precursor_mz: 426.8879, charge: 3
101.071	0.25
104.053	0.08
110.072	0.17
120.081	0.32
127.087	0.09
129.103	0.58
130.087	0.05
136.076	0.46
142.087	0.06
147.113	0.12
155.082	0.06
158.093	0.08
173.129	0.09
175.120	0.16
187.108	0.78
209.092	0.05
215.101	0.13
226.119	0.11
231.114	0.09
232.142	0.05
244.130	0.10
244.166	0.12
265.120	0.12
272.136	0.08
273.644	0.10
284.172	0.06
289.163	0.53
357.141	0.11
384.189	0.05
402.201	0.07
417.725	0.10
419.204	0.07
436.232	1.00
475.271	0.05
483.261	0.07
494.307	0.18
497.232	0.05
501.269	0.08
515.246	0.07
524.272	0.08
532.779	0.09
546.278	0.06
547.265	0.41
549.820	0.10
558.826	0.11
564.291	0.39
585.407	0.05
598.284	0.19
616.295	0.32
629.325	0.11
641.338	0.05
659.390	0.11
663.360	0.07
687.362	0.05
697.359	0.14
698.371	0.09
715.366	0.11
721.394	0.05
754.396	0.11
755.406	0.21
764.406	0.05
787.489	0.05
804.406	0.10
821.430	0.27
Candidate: DVDKGTVQFGGR [0.99]
Modifications: none
Elemental formula: C54H87N17O19
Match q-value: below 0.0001
Organism: Nitratidesulfovibrio vulgaris
Measured neutral mass: 1277.642 Da
Residues whose order the peaks leave open: D1-V2
Peak annotations: 101.071 immonium Q, 120.081 immonium F, 158.093 y1-17, 175.120 y1, 187.108 a2, 215.101 b2, 232.142 y2, 244.130 internal DK, 272.136 y3-17, 289.163 y3, 402.201 internal DKGT, 419.204 y4-17, 436.232 y4, 475.271 y9^2, 497.232 b5-18, 515.246 b5, 524.272 y10-17^2, 532.779 y10^2, 547.265 y5-17, 564.291 y5, 598.284 b6-18, 616.295 b6, 663.360 y6, 697.359 b7-18, 715.366 b7, 764.406 y7, 804.406 y8-17, 821.430 y8

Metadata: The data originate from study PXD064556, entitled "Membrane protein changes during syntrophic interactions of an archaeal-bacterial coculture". Species listed for the study: Nitratidesulfovibrio vulgaris str. Hildenborough and Methanococcus maripaludis S2. Experimental condition: material: whole cells; medium: CCMA medium, anaerobic, 37 °C; time: stationary phase. Protein digestion was performed with trypsin. Acquired on Orbitrap Exploris 480 with HCD.